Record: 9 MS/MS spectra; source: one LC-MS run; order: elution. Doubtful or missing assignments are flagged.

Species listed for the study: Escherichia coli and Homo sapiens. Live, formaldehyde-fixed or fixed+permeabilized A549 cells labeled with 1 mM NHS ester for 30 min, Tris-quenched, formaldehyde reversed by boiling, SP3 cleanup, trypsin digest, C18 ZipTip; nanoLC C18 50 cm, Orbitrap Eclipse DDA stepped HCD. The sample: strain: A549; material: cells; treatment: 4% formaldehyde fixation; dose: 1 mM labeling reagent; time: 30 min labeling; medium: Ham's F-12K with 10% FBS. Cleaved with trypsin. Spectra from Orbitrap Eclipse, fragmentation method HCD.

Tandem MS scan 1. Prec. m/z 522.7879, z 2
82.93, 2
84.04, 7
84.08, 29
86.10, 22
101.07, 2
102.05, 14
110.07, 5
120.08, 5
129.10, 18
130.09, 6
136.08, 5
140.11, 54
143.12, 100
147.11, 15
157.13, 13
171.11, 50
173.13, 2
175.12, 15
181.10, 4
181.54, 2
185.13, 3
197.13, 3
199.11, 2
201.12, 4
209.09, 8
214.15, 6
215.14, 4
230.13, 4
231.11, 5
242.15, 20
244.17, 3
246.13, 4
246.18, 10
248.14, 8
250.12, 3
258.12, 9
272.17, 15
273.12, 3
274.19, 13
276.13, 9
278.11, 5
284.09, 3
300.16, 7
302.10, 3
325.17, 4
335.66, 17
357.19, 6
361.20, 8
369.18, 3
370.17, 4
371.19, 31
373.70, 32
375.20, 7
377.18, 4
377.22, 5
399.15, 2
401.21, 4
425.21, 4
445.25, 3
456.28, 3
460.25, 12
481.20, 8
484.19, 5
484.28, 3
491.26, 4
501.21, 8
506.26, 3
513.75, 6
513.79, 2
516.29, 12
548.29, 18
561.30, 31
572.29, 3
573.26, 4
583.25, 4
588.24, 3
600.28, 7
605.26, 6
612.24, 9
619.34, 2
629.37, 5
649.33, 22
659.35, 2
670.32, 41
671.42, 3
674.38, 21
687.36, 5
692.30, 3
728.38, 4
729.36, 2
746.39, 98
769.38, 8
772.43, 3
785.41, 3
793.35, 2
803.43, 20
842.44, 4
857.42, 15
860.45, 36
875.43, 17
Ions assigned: 175.12 [y1 +R] | 274.19 [y2 +V] | 460.25 [y4 +GE] | 561.30 [y5 +T] | 674.38 [y6 +I] | 803.43 [y7 +E] | 860.45 [y8 +G] | 242.15 [b2 +K(prop)G] | 371.19 [b3 +E] | 484.28 [b4 +I] | 785.41 [y7-18] | 842.44 [y8-18] | 157.13 [a1] | 214.15 [a2] | 456.28 [a4] | 513.79 [p-18(2+)] | 300.16 [int(GEI)] | 84.04 [imm(E-18)] | 86.10 [imm(L/I)] | 102.05 [imm(E)]
Suggested sequence: K(prop)GEITGEVR
Reliability: low
Lower-ranked matches: K(prop)GELTGEVR [low]
The sequence fits with Ile and with Leu.

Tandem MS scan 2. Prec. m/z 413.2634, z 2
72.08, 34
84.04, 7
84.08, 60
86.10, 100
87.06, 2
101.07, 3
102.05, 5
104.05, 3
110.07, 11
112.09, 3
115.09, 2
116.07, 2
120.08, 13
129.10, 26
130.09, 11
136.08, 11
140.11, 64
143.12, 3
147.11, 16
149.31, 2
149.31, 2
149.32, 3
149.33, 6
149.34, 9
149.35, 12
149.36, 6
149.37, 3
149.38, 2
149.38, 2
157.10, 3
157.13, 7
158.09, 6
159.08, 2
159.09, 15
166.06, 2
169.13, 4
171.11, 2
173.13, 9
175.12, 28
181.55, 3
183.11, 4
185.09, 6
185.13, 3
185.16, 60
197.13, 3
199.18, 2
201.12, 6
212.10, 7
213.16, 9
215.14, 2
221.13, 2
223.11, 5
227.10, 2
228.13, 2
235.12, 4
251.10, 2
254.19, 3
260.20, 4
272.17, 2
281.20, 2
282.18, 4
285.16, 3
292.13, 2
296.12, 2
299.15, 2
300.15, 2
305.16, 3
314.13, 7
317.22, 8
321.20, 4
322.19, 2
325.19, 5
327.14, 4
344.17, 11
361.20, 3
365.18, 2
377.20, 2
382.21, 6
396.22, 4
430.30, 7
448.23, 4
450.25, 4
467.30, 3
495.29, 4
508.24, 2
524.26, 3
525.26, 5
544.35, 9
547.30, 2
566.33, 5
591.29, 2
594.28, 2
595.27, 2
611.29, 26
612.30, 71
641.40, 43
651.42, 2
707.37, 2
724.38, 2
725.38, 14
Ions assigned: 147.11 [y1 +K] | 260.20 [y2 +L] | 317.22 [y3 +G] | 430.30 [y4 +L] | 544.35 [y5 +N] | 641.40 [y6 +P] | 321.20 [y6(2+)] | 282.18 [b2 +K(prop)P] | 396.22 [b3 +N] | 566.33 [b5 +LG] | 129.10 [y1-18] | 130.09 [y1-17] | 157.13 [a1] | 254.19 [a2] | 285.16 [int(NLG)] | 325.19 [int(PNL)] | 382.21 [int(PNLG)] | 495.29 [int(PNLGL)] | 84.08 [imm(K-17)] | 86.10 [imm(L/I)] | 87.06 [imm(N)]
Suggested sequence: K(prop)PNLGLK
Reliability: fairly high
Calculated mass: 824.5120 Da | Precursor mass error: +0.3 ppm | Bond coverage: 6 of 6 | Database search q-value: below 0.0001 | Protein: Tyrosine-protein kinase BAZ1B (BAZ1B, Q9UIG0) | Position in protein: 1037-1043

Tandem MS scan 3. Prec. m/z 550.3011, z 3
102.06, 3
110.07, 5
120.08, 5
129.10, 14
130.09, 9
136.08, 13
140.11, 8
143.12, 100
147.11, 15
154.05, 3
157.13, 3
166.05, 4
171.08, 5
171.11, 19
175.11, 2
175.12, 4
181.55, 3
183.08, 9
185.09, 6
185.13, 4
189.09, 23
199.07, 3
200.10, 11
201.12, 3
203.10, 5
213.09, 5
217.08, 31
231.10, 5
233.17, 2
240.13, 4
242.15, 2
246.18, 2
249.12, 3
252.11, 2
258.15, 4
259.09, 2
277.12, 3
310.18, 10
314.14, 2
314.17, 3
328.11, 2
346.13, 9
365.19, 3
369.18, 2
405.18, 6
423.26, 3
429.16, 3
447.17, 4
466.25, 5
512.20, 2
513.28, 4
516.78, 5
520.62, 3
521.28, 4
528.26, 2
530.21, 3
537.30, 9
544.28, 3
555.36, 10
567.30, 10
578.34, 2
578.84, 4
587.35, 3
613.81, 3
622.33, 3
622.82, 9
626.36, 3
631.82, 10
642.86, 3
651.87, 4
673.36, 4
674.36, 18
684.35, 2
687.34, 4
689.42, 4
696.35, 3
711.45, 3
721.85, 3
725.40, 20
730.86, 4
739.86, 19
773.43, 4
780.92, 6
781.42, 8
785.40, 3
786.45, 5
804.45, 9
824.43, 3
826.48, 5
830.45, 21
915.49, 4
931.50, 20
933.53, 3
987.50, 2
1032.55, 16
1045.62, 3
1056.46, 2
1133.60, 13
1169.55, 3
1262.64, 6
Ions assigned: 147.11 [y1 +K] | 246.18 [y2 +V] | 689.42 [y6] | 804.45 [y7 +D] | 1045.62 [y9 +LK] | 587.35 [y10(2+) +Q] | 651.87 [y11(2+) +E] | 725.40 [y12(2+) +F] | 200.10 [b2 +AQ] | 129.10 [y1-18] | 130.09 [y1-17] | 578.34 [y10-18(2+)] | 578.84 [y10-17(2+)] | 642.86 [y11-18(2+)] | 780.92 [y13-17(2+)] | 183.08 [b2-17] | 102.06 [imm(E)] | 120.08 [imm(F)] | 781.42 [y13-17(2+) isotope]
Suggested sequence: AQFEQLKDGK(prop)TTVK
Reliability: fairly high
Calculated mass: 1647.8832 Da | Precursor mass error: -1.0 ppm | Bond coverage: 8 of 13 | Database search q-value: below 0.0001 | Protein: Plectin (PLEC, Q15149) | Position in protein: 3463-3476

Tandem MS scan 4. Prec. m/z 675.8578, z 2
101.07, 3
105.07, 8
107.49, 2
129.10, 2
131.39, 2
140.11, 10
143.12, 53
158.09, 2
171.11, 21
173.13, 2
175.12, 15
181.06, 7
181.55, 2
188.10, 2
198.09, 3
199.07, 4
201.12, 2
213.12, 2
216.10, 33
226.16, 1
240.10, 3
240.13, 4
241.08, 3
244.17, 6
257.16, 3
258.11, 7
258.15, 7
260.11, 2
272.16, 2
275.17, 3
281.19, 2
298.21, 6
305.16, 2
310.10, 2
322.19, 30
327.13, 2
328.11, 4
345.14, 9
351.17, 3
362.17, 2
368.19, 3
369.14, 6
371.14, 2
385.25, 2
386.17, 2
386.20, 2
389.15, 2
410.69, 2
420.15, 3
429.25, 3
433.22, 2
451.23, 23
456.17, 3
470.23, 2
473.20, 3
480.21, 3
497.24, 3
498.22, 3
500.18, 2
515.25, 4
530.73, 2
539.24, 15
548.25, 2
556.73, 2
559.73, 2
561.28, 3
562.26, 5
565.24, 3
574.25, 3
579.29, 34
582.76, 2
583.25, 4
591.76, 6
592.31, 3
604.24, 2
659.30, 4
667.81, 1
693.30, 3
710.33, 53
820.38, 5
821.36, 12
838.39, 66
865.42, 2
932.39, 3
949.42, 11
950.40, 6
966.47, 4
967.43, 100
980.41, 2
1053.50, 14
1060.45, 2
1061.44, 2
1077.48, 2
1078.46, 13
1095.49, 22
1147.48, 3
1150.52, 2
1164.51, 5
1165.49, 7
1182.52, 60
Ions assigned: 244.17 [y2 +PK] | 429.25 [y5 +GGA] | 592.31 [y6 +Y] | 865.42 [y8 +C(cam)I] | 433.22 [y8(2+)] | 966.47 [y9 +T] | 1053.50 [y10 +S] | 298.21 [b2 +LK(prop)] | 385.25 [b3 +S] | 129.10 [y1-18] | 226.16 [y2-18] | 281.19 [b2-17]
Suggested sequence: LK(prop)STC(cam)IYGGAPK
Reliability: low

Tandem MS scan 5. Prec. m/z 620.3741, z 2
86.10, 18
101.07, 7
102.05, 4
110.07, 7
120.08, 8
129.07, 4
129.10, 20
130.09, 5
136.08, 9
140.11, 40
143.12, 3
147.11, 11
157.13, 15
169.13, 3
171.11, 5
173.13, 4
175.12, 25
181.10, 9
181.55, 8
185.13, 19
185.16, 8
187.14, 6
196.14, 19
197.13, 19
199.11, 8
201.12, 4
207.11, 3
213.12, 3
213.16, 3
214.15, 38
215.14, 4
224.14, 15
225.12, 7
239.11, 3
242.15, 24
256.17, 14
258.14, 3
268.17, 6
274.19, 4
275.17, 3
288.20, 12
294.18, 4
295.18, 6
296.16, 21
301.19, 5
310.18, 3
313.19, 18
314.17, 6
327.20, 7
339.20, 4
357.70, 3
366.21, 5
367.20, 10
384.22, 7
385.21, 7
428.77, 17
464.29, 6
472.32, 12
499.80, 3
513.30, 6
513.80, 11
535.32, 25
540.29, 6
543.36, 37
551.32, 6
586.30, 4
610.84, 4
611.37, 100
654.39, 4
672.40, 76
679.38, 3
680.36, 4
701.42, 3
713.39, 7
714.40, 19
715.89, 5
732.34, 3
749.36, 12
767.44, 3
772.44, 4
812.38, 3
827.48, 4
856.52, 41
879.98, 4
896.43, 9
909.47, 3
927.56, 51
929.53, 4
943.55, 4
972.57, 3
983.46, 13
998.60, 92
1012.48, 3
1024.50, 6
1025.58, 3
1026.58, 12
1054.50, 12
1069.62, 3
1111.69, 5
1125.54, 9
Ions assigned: 175.12 [y1 +R] | 288.20 [y2 +L] | 472.32 [y3 +K(prop)] | 543.36 [y4 +A] | 672.40 [y5 +E] | 856.52 [y6 +K(prop)] | 428.77 [y6(2+)] | 927.56 [y7 +A] | 464.29 [y7(2+)] | 998.60 [y8 +A] | 499.80 [y8(2+)] | 1111.69 [y9 +L] | 242.15 [b2 +QL] | 313.19 [b3 +A] | 384.22 [b4 +A] | 654.39 [y5-18] | 224.14 [b2-18] | 225.12 [b2-17] | 295.18 [b3-18] | 296.16 [b3-17] | 366.21 [b4-18] | 367.20 [b4-17] | 551.32 [b5-17] | 679.38 [b6-18] | 680.36 [b6-17] | 101.07 [a1] | 214.15 [a2] | 611.37 [p-18(2+)] | 157.13 [int(LA-28)] | 185.13 [int(LA)] | 256.17 [int(AK(prop))] | 314.17 [int(K(prop)E)] | 327.20 [int(AAK(prop))] | 385.21 [int(AK(prop)E)] | 86.10 [imm(L/I)] | 102.05 [imm(E)]
Suggested sequence: QLAAK(prop)EAK(prop)LR
Reliability: fairly high
Calculated mass: 1238.7347 Da | Precursor mass error: -0.8 ppm | Bond coverage: 9 of 9 | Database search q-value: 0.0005 | Protein: Prelamin-A/C (LMNA, P02545) | Position in protein: 312-321

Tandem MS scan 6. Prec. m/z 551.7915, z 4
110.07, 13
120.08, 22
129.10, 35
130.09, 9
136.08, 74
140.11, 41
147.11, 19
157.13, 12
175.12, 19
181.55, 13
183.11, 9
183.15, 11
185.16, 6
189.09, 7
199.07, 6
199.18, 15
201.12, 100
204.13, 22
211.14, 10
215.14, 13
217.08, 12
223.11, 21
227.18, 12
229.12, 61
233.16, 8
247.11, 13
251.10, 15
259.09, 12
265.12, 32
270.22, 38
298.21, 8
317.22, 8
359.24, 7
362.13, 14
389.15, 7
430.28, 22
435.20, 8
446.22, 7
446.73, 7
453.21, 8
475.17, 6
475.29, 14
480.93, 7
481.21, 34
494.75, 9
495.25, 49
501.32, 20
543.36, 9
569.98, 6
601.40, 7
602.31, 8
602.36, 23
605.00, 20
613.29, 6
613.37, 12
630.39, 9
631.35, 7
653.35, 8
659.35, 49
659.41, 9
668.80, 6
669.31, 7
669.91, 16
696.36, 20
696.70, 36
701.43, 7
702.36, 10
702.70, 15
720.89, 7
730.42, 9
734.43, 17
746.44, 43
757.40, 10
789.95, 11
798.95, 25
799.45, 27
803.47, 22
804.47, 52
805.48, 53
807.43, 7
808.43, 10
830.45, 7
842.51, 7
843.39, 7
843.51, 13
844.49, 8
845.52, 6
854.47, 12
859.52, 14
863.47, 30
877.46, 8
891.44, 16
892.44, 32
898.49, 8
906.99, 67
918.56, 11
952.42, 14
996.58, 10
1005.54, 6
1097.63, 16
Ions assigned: 147.11 [y1 +K] | 204.13 [y2 +G] | 317.22 [y3 +L] | 475.29 [y5 +GT] | 659.41 [y6 +K(prop)] | 746.44 [y7 +S] | 859.52 [y8 +I] | 996.58 [y9 +H] | 1097.63 [y10 +T] | 613.37 [y11(2+) +K] | 669.91 [y12(2+) +L] | 734.43 [y13(2+) +E] | 798.95 [y14(2+) +E] | 863.47 [y15(2+) +E] | 906.99 [y16(2+) +S] | 605.00 [y16(3+)] | 659.35 [y17(3+) +Y] | 702.36 [y18(3+) +E] | 229.12 [b2 +VE] | 129.10 [y1-18] | 130.09 [y1-17] | 789.95 [y14-18(2+)] | 854.47 [y15-18(2+)] | 201.12 [a2] | 475.17 [int(SEEE)] | 110.07 [imm(H)] | 136.08 [imm(Y)] | 702.70 [y18(3+) isotope] | 799.45 [y14(2+) isotope]
Suggested sequence: VEYSEEELKTHISK(prop)GTLGK
Reliability: fairly high
Calculated mass: 2203.1372 Da | Precursor mass error: -0.2 ppm | Bond coverage: 17 of 18 | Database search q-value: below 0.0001 | Protein: X-ray repair cross-complementing protein 6 (XRCC6, P12956) | Position in protein: 557-575

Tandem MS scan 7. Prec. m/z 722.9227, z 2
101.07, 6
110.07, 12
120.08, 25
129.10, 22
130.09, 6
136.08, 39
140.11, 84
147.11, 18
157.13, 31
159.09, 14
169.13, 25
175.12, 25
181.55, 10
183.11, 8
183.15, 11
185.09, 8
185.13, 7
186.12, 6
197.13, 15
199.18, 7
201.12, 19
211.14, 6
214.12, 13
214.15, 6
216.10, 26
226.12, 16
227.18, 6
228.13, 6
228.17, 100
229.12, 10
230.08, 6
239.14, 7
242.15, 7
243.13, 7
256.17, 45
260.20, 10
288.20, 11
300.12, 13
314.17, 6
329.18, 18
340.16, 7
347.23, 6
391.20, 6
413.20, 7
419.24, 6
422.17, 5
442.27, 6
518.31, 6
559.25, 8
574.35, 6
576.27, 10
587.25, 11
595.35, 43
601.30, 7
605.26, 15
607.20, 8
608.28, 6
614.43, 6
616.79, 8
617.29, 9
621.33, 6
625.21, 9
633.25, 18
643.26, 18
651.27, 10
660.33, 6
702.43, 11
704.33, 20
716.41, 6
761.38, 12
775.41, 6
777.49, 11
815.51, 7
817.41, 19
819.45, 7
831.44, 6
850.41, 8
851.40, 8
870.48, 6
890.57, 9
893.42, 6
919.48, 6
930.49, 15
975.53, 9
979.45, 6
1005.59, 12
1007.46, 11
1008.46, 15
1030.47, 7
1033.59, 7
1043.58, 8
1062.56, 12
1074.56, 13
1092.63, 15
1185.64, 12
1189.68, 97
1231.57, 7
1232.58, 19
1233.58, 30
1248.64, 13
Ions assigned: 147.11 [y1 +K] | 260.20 [y2 +L] | 614.43 [y5 +QII] | 777.49 [y6 +Y] | 890.57 [y7 +L] | 1005.59 [y8 +D] | 1092.63 [y9 +S] | 1189.68 [y10 +P] | 595.35 [y10(2+)] | 256.17 [b2 +K(prop)A] | 129.10 [y1-18] | 130.09 [y1-17] | 239.14 [b2-17] | 157.13 [a1] | 228.17 [a2] | 300.12 [int(PSD)] | 413.20 [int(PSDL)] | 576.27 [int(PSDLY)] | 704.33 [int(PSDLYQ)] | 101.07 [imm(Q)] | 136.08 [imm(Y)]
Suggested sequence: K(prop)APSDLYQIILK
Reliability: fairly high
Calculated mass: 1443.8337 Da | Precursor mass error: -2.0 ppm | Bond coverage: 8 of 11 | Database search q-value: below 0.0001 | Protein: Calpain-1 catalytic subunit (CAPN1, P07384) | Position in protein: 229-240

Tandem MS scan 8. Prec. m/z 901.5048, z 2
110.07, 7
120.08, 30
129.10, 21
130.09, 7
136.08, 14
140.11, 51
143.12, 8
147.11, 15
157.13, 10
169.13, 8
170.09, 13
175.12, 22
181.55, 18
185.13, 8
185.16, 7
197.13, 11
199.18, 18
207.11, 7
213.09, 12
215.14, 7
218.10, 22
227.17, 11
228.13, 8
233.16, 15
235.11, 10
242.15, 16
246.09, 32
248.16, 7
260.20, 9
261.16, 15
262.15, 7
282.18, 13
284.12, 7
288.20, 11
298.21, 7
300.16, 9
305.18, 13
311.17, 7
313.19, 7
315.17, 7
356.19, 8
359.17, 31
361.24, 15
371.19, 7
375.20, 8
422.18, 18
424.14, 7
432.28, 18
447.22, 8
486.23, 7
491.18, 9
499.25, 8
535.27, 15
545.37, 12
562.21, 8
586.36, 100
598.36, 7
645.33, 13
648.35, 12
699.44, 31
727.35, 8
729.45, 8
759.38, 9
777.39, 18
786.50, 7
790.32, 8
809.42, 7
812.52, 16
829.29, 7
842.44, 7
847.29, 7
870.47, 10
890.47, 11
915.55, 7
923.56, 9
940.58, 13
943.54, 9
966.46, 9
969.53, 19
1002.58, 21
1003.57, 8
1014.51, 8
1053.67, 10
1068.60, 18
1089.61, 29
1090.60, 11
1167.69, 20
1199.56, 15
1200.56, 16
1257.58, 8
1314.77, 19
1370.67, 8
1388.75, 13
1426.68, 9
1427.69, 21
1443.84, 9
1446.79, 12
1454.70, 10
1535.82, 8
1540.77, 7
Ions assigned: 147.11 [y1 +K] | 305.18 [y3 +SA] | 586.36 [y5 +PK(prop)] | 699.44 [y6 +L] | 812.52 [y7 +I] | 940.58 [y8 +Q] | 1053.67 [y9 +L] | 1314.77 [y11 +FN] | 246.09 [b2 +NM] | 359.17 [b3 +L] | 129.10 [y1-18] | 130.09 [y1-17] | 923.56 [y8-17] | 218.10 [a2] | 356.19 [int(NLQ)] | 375.20 [int(FNL)] | 120.08 [imm(F)]
Suggested sequence: NMLQFNLQILPK(prop)SAK with an M+1 precursor
Reliability: fairly high
Calculated mass: 1799.9968 Da | Bond coverage: 10 of 14 | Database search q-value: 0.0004 | Protein: Eukaryotic translation initiation factor 3 subunit D (EIF3D, O15371) | Position in protein: 113-127

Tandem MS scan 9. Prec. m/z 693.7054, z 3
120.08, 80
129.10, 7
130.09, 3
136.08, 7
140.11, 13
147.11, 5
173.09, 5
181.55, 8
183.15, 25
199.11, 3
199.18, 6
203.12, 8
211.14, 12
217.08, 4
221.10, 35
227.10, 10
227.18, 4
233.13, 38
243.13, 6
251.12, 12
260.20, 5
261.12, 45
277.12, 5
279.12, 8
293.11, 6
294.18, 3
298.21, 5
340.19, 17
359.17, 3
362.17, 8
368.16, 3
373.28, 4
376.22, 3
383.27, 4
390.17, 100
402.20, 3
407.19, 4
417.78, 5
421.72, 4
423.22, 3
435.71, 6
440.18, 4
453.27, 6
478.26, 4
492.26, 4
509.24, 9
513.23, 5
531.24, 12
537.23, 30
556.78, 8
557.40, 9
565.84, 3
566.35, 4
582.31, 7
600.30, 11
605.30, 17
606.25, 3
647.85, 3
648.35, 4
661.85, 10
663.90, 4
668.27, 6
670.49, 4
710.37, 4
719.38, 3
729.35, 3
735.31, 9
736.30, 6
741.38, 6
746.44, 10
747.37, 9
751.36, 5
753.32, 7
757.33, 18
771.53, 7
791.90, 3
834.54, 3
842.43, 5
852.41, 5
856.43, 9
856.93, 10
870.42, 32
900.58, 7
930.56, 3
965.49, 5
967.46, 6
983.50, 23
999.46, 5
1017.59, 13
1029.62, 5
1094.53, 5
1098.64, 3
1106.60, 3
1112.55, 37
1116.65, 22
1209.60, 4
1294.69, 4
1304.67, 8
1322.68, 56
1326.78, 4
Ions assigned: 147.11 [y1 +K] | 260.20 [y2 +L] | 373.28 [y3 +L] | 557.40 [y4 +K(prop)] | 670.49 [y5 +I] | 771.53 [y6 +T] | 900.58 [y7 +E] | 1029.62 [y8 +E] | 1116.65 [y9 +S] | 1326.78 [y11 +PI] | 663.90 [y11(2+)] | 606.25 [b6] | 753.32 [b7 +F] | 129.10 [y1-18] | 130.09 [y1-17] | 1098.64 [y9-18] | 735.31 [b7-18] | 120.08 [imm(F)]
Suggested sequence: EGAFSNFPISEETIK(prop)LLK
Reliability: medium